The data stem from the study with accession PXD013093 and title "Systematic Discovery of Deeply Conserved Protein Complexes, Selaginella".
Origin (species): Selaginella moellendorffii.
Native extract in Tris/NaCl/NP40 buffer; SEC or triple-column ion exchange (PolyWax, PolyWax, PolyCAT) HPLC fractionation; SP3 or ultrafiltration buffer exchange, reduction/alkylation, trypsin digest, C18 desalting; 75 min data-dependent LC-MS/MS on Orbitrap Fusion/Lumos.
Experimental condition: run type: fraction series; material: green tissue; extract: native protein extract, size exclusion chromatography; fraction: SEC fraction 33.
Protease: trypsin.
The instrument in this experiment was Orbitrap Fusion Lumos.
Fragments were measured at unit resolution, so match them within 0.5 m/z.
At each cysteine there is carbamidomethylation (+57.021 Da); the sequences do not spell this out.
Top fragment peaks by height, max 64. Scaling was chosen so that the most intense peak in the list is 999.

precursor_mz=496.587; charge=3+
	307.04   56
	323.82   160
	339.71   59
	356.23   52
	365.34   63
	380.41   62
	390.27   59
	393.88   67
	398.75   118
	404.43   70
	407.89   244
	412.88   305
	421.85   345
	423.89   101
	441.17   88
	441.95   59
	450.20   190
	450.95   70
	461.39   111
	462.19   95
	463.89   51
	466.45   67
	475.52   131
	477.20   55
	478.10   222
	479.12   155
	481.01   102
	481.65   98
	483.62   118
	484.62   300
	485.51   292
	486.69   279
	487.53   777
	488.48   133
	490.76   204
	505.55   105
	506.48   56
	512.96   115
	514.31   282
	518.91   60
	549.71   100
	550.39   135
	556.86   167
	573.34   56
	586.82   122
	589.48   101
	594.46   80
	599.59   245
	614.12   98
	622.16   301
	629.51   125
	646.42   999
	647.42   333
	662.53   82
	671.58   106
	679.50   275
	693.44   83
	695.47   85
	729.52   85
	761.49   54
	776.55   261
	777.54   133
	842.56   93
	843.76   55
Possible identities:
1) QRLDESLGQAQDK: 99%
Modifications: none
Elemental formula: C60H102N20O24
Bond coverage: 7 of 12
Species: Selaginella moellendorffii
Precursor neutral mass: 1486.739 Da
Assigned peaks:
646.42 y6
421.85 b7++
647.42 y6 M+1
412.88 b7-H2O++
514.31 b9++
490.76 prec-H2O+++
450.20 b8++
323.82 y6++
461.39 y4
671.58 b12++ or y12-H2O++
589.48 y5
423.89 y8++
549.71 b10++
614.12 b11++
842.56 b7
365.34 b6++
390.27 y3
843.76 b7 M+1